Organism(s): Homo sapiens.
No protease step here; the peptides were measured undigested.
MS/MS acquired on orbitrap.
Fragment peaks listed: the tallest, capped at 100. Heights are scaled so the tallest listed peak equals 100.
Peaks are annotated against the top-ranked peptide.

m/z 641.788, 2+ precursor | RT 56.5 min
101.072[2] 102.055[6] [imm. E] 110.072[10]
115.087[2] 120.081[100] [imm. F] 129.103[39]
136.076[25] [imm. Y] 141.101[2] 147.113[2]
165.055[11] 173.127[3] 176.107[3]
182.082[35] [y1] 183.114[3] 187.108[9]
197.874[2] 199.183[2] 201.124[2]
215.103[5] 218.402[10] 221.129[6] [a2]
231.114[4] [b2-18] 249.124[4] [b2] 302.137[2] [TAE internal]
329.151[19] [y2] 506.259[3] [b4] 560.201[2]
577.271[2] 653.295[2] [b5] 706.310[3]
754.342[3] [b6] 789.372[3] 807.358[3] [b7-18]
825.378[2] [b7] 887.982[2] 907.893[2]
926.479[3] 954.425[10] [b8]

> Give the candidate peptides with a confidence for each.
FTKEM[Oxidation]TAEFY [99%]